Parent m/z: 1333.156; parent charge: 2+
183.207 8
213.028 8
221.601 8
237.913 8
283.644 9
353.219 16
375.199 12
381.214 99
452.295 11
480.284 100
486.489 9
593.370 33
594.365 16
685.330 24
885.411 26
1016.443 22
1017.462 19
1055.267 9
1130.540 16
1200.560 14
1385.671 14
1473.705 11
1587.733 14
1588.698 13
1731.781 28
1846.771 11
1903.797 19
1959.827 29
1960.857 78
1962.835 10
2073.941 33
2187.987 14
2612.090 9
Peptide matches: {"LN[Ammonia-loss]GLVIIGGDGSNSNAALMAEYFAER": "speculative"}
Peak assignments:
* 375.20 = y3
* 685.33 = y5
* 885.41 = y7
* 1016.44 = y8
* 1200.56 = y10
* 1385.67 = y12
* 1959.83 = y19
* 381.21 = b4
* 480.28 = b5
* 593.37 = b6
* 353.22 = a4

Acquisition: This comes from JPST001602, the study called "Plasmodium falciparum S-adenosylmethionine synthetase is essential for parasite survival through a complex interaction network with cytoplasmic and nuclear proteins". Recorded for this sample: organism: Plasmodium falciparum; strain: NF54; extract: streptavidin pull-down of biotinylated proteins; method: nanoLC-MS/MS Orbitrap Exploris 480 DDA positive mode. Enzyme: trypsin. Fragmentation was done with HCD.